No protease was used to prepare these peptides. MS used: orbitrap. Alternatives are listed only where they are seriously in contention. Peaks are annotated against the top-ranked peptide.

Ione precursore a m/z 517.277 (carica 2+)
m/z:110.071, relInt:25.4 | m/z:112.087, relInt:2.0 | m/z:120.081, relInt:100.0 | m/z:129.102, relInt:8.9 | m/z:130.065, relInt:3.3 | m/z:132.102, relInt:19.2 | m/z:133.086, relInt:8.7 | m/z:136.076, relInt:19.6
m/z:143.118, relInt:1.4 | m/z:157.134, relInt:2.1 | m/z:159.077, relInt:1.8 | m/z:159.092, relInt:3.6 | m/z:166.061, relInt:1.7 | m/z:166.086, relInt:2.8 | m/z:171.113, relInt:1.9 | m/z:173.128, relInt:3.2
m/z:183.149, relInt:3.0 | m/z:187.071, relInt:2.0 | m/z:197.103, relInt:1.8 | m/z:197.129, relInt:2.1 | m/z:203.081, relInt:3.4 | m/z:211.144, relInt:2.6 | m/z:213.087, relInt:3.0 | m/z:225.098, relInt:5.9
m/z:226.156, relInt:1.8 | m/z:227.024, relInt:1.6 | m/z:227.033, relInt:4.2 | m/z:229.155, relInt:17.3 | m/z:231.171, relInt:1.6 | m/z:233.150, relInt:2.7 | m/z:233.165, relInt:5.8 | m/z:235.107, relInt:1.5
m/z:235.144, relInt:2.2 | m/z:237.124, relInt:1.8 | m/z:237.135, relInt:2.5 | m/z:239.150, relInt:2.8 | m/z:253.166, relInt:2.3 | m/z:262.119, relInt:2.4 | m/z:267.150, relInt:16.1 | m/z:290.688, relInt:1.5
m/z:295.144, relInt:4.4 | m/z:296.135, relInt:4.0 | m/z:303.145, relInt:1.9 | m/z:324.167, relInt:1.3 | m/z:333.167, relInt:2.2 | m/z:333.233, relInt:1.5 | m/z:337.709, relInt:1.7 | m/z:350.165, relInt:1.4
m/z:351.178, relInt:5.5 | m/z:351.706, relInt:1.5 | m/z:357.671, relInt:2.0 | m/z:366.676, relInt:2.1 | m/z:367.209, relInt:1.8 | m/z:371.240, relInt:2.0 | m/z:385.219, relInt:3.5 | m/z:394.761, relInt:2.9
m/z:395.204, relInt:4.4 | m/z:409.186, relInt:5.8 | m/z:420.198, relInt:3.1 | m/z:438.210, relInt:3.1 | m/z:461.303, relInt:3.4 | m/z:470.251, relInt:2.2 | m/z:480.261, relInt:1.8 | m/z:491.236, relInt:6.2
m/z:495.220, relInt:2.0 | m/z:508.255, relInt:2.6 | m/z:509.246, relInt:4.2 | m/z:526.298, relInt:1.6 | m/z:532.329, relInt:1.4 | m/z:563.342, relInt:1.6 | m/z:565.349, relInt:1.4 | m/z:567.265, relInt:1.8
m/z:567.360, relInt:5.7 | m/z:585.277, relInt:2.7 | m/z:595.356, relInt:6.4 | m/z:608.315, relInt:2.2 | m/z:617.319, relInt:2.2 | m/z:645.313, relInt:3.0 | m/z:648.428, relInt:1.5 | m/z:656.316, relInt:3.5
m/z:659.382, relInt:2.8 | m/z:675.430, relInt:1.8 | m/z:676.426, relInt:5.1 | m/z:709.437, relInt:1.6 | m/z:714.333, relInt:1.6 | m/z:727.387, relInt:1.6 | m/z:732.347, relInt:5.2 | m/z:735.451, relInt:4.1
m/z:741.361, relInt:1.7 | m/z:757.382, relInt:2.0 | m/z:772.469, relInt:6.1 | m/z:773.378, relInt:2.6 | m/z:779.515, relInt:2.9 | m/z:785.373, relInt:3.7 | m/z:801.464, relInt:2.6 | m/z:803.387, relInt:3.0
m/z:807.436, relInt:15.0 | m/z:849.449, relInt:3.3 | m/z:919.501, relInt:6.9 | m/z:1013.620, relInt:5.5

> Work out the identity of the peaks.
132.102  y1
231.171  y2
526.298  y5
295.144  b2
409.186  b3
508.255  b4
645.313  b5
732.347  b6
366.676  b6++
803.387  b7
714.333  b6-H2O
357.671  b6-H2O++
785.373  b7-H2O
267.150  a2
480.261  a4
617.319  a5
143.118  internal AV-CO
159.077  internal SA
171.113  internal AV
197.103  internal HS-CO
225.098  internal HS
237.135  internal VH
262.119  internal FN
296.135  internal HSA
324.167  internal VHS
351.178  internal NVH
395.204  internal VHSA
438.210  internal NVHS
110.071  immonium H
120.081  immonium F

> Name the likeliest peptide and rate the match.
FFNVHSAVL [firm, 99%]